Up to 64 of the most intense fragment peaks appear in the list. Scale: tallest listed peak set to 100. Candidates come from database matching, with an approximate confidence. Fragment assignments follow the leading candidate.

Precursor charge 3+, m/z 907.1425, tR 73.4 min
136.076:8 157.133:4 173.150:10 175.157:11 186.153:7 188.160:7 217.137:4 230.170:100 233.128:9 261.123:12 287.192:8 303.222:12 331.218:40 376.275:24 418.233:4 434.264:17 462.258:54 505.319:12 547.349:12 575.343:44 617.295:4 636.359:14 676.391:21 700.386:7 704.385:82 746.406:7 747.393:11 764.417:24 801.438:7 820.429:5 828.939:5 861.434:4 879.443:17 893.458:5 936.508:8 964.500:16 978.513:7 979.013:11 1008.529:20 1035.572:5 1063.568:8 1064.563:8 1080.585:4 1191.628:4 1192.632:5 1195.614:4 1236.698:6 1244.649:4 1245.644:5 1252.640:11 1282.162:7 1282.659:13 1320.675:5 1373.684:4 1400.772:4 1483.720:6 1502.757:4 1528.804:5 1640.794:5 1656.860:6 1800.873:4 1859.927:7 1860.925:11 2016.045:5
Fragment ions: 136.076 -> immonium Y | 230.170 -> whole tag | 233.128 -> PY-CO internal | 261.123 -> PY internal | 303.222 -> a1 | 331.218 -> b1 | 376.275 -> y1 | 434.264 -> a2 | 462.258 -> b2 | 505.319 -> y2 | 547.349 -> a3 | 575.343 -> b3 | 617.295 -> PYVQE internal | 636.359 -> y3 | 676.391 -> a4 | 700.386 -> y7++ | 704.385 -> b4 | 746.406 -> y4-H2O | 747.393 -> y4-NH3 | 764.417 -> y4 | 801.438 -> b5 | 820.429 -> y9-NH3++ | 828.939 -> y9++ | 861.434 -> y5-H2O | 879.443 -> y5 | 936.508 -> a6 | 964.500 -> b6 | 978.513 -> b12++ | 979.013 -> b12++ iso1 | 1008.529 -> y12++ | 1035.572 -> a7 | 1063.568 -> b7 | 1064.563 -> b7 iso1 | 1191.628 -> b8 | 1192.632 -> b8 iso1 | 1236.698 -> y6 | 1320.675 -> b9 | 1528.804 -> y8 | 1656.860 -> y9 | 2016.045 -> y12
Shortlist:
  [TMT6plex]-TMLEPYVQEYK[TMT6plex]DQMEK[TMT6plex] (very strong, 99%)
PTMs: a TMT 6/10/11-plex tag on the N-terminus, a TMT 6/10/11-plex tag on K11 and a TMT 6/10/11-plex tag on K16
Formula: C113[13C]12H198N23[15N]3O36S2
Calculated monoisotopic mass: 2718.4217 Da
Mass error: -5.9 ppm
Bonds covered: 15 of 15
Source protein: Apolipoprotein A-Ib (apoa1b, A0A0R4IKF0)
Residues: 199-214

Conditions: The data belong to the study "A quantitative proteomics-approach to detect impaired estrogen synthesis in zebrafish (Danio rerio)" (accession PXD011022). organism=Danio rerio. Recorded for this sample: material: testis; time: 21 days exposure. Proteins were subjected to digestion with trypsin. Tandem mass spectra were obtained on Q Exactive.